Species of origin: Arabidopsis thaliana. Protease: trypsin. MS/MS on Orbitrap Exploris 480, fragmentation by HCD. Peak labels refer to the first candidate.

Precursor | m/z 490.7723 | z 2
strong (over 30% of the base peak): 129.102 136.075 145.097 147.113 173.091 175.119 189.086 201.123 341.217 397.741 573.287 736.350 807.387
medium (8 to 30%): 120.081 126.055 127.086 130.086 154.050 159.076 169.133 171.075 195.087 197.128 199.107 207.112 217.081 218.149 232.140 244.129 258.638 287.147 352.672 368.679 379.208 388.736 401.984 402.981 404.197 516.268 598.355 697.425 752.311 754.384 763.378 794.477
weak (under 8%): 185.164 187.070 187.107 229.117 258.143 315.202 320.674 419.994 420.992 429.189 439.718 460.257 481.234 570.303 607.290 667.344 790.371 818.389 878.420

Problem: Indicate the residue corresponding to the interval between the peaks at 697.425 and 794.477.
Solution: A gap of 97.052 fits proline (P), residue mass 97.053.

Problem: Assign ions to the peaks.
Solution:
y1: 147.113
y3: 341.217
y5: 598.355
y6: 697.425
y7: 794.477
y7(2+): 397.741
b2: 187.070
y1-H2O: 129.102
y1-NH3: 130.086
y7-H2O(2+): 388.736
a2: 159.076

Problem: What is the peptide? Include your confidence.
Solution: DAPVEKPPK (0.98)

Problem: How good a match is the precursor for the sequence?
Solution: Error in ppm: -3.9 (calculated m/z 490.7742).